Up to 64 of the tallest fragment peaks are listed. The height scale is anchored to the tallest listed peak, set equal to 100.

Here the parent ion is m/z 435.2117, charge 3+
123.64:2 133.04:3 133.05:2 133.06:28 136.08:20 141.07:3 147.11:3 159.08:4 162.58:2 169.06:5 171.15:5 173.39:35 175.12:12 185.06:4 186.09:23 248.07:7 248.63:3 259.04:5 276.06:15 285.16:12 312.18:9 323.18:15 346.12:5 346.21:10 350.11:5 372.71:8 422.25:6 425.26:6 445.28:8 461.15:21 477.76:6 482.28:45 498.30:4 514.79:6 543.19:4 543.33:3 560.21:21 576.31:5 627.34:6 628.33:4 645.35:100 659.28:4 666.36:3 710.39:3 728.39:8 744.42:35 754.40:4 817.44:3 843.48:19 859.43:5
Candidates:
  DC[Carbamidomethyl]GQVVYGLHR - 0.99
PTMs: carbamidomethylation on C2 | Precursor mass error: -0.5 ppm | Explained intensity: 70% | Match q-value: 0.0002 | Taxon: Ferrimicrobium acidiphilum | Measured neutral mass: 1302.613 Da
Fragment assignments:
123.64 2 ?
133.04 3 immonium C(cam)
133.05 2 ?
133.06 28 ?
136.08 20 immonium Y
141.07 3 ?
147.11 3 ?
159.08 4 ?
162.58 2 ?
169.06 5 ?
171.15 5 ?
173.39 35 ?
175.12 12 y1
185.06 4 ?
186.09 23 internal-GQ
248.07 7 a2
248.63 3 ?
259.04 5 ?
276.06 15 b2
285.16 12 internal-GQV
312.18 9 y2
323.18 15 y5++
346.12 5 internal-C[Carbamidomethyl]GQ
346.21 10 ?
350.11 5 ?
372.71 8 y6++
422.25 6 y7++
425.26 6 y3
445.28 8 ?
461.15 21 b4
477.76 6 y8-NH3++
482.28 45 y4
498.30 4 ?
514.79 6 y9++
543.19 4 b5-NH3
543.33 3 ?
560.21 21 b5
576.31 5 ?
627.34 6 ?
628.33 4 ?
645.35 100 y5
659.28 4 b6
666.36 3 ?
710.39 3 ?
728.39 8 ?
744.42 35 y6
754.40 4 ?
817.44 3 ?
843.48 19 y7
859.43 5 ?
Apparently also in the isolation window: IRVEETMVGAAK, 3+, precursor 435.24. Ions: 147.11 y1, 346.21 y4, 445.28 y5, 498.30 b4, 627.34 b5, 728.39 b6, 859.43 b7

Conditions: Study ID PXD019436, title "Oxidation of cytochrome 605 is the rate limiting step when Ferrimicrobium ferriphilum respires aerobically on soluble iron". Source organism: Ferrimicrobium acidiphilum DSM 19497. Sample conditions: run type: fraction series; strain: DSM 19497; material: cells; fraction: basic reverse phase fraction 07. The digestion used trypsin. MS instrument: Orbitrap Fusion | fragmentation: HCD.